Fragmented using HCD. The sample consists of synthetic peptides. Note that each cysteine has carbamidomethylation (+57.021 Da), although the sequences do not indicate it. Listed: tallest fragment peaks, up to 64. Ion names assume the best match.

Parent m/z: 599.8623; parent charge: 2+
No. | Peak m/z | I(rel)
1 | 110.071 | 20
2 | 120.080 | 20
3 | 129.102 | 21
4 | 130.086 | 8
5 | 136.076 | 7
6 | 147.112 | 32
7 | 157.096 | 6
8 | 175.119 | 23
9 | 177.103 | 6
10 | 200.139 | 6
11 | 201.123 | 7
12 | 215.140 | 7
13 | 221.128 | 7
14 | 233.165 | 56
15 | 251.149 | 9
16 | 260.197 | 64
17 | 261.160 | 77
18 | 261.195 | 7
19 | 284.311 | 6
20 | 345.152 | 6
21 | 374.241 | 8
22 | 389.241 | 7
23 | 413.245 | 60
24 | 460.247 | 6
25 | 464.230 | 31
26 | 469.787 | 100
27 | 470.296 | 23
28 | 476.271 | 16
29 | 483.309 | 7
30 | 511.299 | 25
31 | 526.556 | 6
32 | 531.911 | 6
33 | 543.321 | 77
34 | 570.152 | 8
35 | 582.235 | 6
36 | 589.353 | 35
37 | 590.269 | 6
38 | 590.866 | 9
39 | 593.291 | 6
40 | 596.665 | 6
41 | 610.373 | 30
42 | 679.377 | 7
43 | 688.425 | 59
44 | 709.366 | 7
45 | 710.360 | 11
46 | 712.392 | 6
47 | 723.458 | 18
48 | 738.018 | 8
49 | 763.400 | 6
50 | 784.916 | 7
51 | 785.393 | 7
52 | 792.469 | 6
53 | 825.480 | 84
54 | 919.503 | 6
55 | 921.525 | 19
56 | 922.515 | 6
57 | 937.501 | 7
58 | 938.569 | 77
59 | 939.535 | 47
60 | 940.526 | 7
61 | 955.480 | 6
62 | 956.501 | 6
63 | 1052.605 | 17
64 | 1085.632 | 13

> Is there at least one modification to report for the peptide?
No, nothing to report.

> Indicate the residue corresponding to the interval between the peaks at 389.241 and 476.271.
Delta = 87.030; match: serine (S) (residue mass 87.032).

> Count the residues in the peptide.
The peptide has 10 residues.

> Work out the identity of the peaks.
immonium H = 110.071, immonium F = 120.080, y1-H2O = 129.102, y1-NH3 = 130.086, y1 = 147.112, internal LS = 201.123, a2 = 233.165, internal LH = 251.149, y2 = 260.197, b2 = 261.160, b3 = 374.241, y3 = 389.241, y7 2+ = 413.245, y8 2+ = 469.787, y4 = 476.271, a4 = 483.309, b4 = 511.299, y9 2+ = 543.321, y5 = 589.353, p-H2O 2+ = 590.866, b5 = 610.373, y6 = 688.425, b6 = 723.458, b7-H2O = 792.469, y7 = 825.480, b8-H2O = 921.525, y8 = 938.569, b8 = 939.535, b9 = 1052.605, y9 = 1085.632

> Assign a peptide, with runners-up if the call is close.
IFLHVLSELK, confident

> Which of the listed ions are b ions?
b2, b3, b4, b5, b6, b8 and b9.

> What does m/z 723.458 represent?
Identity of m/z 723.458: b6 - the first 6 residues (IFLHVL), charge 1+.